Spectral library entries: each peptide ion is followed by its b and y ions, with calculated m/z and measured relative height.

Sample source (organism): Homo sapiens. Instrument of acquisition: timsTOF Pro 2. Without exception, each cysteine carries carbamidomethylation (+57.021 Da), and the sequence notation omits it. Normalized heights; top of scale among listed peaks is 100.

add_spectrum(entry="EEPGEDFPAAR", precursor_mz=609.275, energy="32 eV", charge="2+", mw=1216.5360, peak_list=[(414.246,77.8,"y4"),(561.314,54.5,"y5"),(676.341,67.6,"y6"),(804.305,44.3,"b7"),(805.384,22.7,"y7"),(862.405,100.0,"y8"),(959.458,82.4,"y9")])

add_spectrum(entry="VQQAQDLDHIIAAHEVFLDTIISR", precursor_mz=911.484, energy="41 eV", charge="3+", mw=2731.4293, peak_list=[(228.134,35.2,"b2"),(356.193,63.4,"b3"),(375.235,40.8,"y3"),(427.230,46.0,"b4"),(518.246,42.3,"b9^2"),(555.289,100.0,"b5"),(589.367,44.6,"y5"),(631.330,54.9,"b11^2"),(665.362,60.1,"y11^2"),(666.849,36.6,"b12^2"),(670.315,34.3,"b6"),(700.880,63.9,"y12^2"),(704.394,35.2,"y6"),(736.399,74.2,"y13^2"),(770.897,54.9,"b14^2"),(783.400,63.4,"b7"),(792.941,24.4,"y14^2"),(817.478,45.1,"y7"),(835.418,50.2,"b15^2"),(849.483,83.1,"y15^2"),(884.952,72.3,"b16^2"),(898.427,29.6,"b8"),(918.012,54.0,"y16^2"),(958.487,78.4,"b17^2"),(964.546,48.4,"y8"),(975.526,46.5,"y17^2"),(1015.029,45.1,"b18^2"),(1032.068,47.4,"y18^2"),(1035.485,39.4,"b9"),(1063.615,37.5,"y9"),(1072.542,54.9,"b19^2"),(1089.581,42.3,"y19^2"),(1148.569,47.4,"b10"),(1153.611,33.8,"y20^2"),(1179.608,22.1,"b21^2"),(1189.129,49.3,"y21^2"),(1192.657,26.3,"y10"),(1253.158,43.2,"y22^2"),(1329.716,26.8,"y11"),(1400.753,41.8,"y12"),(1471.790,40.4,"y13")])

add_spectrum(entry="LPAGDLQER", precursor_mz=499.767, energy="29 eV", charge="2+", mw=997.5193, peak_list=[(175.119,34.4,"y1"),(282.181,39.8,"b3"),(304.162,43.8,"y2"),(432.220,10.4,"y3"),(454.230,31.8,"b5"),(545.304,17.4,"y4"),(567.314,28.1,"b6"),(660.331,39.5,"y5"),(717.353,76.9,"y6"),(788.390,100.0,"y7"),(885.442,97.3,"y8")])

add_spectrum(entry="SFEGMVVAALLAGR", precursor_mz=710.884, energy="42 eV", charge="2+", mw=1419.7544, peak_list=[(303.178,36.7,"y3"),(416.262,25.1,"y4"),(421.172,39.0,"b4"),(529.346,46.7,"y5"),(600.383,42.7,"y6"),(671.420,87.2,"y7"),(770.488,100.0,"y8"),(869.557,52.4,"y9"),(1000.597,38.2,"y10"),(1057.619,46.4,"y11"),(1186.661,21.7,"y12")])

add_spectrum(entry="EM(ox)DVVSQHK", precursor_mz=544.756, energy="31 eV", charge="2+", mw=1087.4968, peak_list=[(284.172,84.7,"y2"),(499.262,96.7,"y4"),(598.331,100.0,"y5"),(697.399,78.7,"y6"),(812.426,36.7,"y7")])

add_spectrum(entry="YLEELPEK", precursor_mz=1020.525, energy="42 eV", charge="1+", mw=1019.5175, peak_list=[(373.208,100.0,"y3"),(486.292,74.7,"y4"),(535.240,52.9,"b4"),(648.324,37.9,"b5"),(874.419,56.3,"b7")])

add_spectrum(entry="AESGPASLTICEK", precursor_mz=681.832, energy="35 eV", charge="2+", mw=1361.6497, peak_list=[(549.270,100.0,"y4"),(763.402,46.8,"y6"),(814.394,79.8,"b9"),(850.434,72.6,"y7"),(1018.524,65.3,"y9"),(1075.545,68.6,"y10"),(1162.577,91.9,"y11")])